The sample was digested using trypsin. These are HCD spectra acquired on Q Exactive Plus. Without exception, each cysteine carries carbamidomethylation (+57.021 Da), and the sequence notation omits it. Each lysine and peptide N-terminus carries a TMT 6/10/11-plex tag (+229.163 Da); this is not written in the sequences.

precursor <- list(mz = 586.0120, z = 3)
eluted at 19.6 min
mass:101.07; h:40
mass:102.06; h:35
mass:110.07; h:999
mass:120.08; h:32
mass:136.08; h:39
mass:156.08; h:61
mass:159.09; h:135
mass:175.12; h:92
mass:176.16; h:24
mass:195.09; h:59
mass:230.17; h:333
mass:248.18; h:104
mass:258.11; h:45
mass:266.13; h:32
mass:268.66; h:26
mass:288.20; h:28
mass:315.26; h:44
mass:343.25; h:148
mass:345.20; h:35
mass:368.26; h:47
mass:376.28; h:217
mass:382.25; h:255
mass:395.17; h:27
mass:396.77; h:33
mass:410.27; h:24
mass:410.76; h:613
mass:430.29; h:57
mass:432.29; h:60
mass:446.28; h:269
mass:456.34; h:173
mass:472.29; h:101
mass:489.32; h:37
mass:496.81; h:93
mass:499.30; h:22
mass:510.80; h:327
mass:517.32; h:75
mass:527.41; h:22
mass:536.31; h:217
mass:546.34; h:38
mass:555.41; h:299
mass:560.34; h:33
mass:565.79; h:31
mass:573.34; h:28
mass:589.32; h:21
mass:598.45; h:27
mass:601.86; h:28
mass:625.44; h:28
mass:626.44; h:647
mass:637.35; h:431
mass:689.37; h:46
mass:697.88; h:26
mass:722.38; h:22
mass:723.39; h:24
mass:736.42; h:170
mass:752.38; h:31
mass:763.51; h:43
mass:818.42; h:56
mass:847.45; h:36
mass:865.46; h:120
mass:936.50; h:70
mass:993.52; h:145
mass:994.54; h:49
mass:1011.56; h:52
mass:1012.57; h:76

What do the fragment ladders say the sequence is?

The uncharged mass of the precursor at m/z 586.0120 (3+) is 1755.014 Da.

y ions: C-terminus first, starting mass water plus a proton (19.018):
y1 376.28: +357.26 = K(+229.16)
y2 536.31: +160.03 = C(+57.02)
y3 637.35: +101.04 = T
y4 736.42: +99.07 = V
y5 865.46: +129.04 = E
y6 936.50: +71.04 = A
y7 993.52: +57.02 = G
What is left from the last y ion to MH+: 762.50 = an unresolved gap

The b ions, taken from the N-terminus, build up from a proton (1.007):
b1 343.25: +342.24 = L/I with the terminal +229.16
b2 456.34: +113.09 = L/I
b3 555.41: +99.07 = V
b4 626.44: +71.03 = A
b5 763.51: +137.07 = H

matched_peptide = LLVAHGAEVTCK; calculated_mass = 1755.012 Da. The mass differences alone cannot distinguish L from I.

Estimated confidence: firm, 99%
Peak assignments: 102.06 [Imm-E] | 110.07 [Imm-H] | 195.09 [internal-HG] | 230.17 [whole tag] | 258.11 [internal-GAE] | 266.13 [internal-AHG] | 268.66 [y2++] | 315.26 [a1] | 343.25 [b1] | 376.28 [y1] | 382.25 [b5++] | 395.17 [internal-HGAE] | 410.76 [b6++] | 446.28 [b7++] | 456.34 [b2] | 510.80 [b8++] | 527.41 [a3] | 536.31 [y2] | 555.41 [b3] | 560.34 [b9++] | 565.79 [y8++] | 598.45 [a4] | 601.86 [b10-H2O++] | 626.44 [b4] | 637.35 [y3] | 736.42 [y4] | 763.51 [b5] | 847.45 [y5-H2O] | 865.46 [y5] | 936.50 [y6] | 993.52 [y7]